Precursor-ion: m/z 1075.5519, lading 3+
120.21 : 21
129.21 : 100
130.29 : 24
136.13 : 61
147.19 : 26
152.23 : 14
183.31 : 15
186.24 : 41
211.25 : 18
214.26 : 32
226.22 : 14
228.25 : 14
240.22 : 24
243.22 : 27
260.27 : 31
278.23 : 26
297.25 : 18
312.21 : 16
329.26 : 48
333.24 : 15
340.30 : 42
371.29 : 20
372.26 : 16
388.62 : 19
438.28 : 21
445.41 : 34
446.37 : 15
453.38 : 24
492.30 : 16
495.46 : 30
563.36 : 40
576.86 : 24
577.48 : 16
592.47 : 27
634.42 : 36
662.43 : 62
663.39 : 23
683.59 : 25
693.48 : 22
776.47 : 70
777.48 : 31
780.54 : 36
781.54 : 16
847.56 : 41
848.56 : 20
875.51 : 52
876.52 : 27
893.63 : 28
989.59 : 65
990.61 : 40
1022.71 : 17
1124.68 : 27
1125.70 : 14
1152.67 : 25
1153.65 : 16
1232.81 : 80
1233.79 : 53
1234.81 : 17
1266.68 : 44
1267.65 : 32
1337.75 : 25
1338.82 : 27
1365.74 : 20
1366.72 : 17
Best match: RGDYAVNVNYNVQNAGEKPLEISTFGQLK
Confidence: 0.99
Runners-up: none
Modifications: none | Elemental formula: C142H222N40O46 | Monoisotopic mass: 3223.6262 Da | Precursor mass error: +2.4 ppm | Explained intensity: 76% | Bonds covered: 19 of 28 | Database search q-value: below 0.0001 | Protein match: Membrane protein insertase YidC (yidC, P65625) | Precursor neutral mass: 3223.634 Da | Residues whose order the peaks leave open: R1-G2, N11-V12, Q13-K18, P19-L20, G26-Q27
Explained peaks: 120.21 -> F immonium | 129.21 -> a1 or y1-H2O | 136.13 -> Y immonium | 147.19 -> y1 | 186.24 -> a2 | 214.26 -> b2 | 243.22 -> y2-NH3 | 260.27 -> y2 | 312.21 -> b3-NH3 | 329.26 -> b3 | 371.29 -> y3-NH3 | 438.28 -> b8²⁺ | 445.41 -> y4 | 492.30 -> b4 | 495.46 -> b9²⁺ | 563.36 -> b5 | 576.86 -> b10²⁺ | 592.47 -> y5 | 662.43 -> b6 | 663.39 -> b6+i | 683.59 -> b12²⁺ | 693.48 -> y6 | 776.47 -> b7 | 777.48 -> b7+i | 780.54 -> y7 | 781.54 -> y7+i | 847.56 -> a8 | 875.51 -> b8 | 876.52 -> b8+i | 893.63 -> y8 | 989.59 -> b9 | 990.61 -> b9+i | 1022.71 -> y9 | 1124.68 -> a10 | 1152.67 -> b10 | 1153.65 -> b10+i | 1232.81 -> y11 | 1233.79 -> y11+i | 1266.68 -> b11 or b23²⁺ | 1337.75 -> a12 | 1365.74 -> b12 | 1366.72 -> b12+i

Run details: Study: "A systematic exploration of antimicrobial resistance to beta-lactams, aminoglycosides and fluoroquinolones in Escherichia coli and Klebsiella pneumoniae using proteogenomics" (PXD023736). This sample is of Escherichia coli origin. Clinical Escherichia coli and Klebsiella pneumoniae isolates were profiled by whole genome sequencing, broth microdilution susceptibility testing and shotgun proteomics to see which antimicrobial resistance proteins can be detected by LC-MS/MS and explain resistance to beta-lactams, aminoglycosides and fluoroquinolones. Protein abundances, including porins, were compared between resistant and susceptible isolates. The sample: material: cell pellet; medium: Mueller-Hinton II broth; time: overnight culture. The digesting enzyme was trypsin. MS instrument: Orbitrap Fusion Lumos | fragmentation: HCD. Low-resolution MS/MS; allow 0.5 m/z on fragment masses.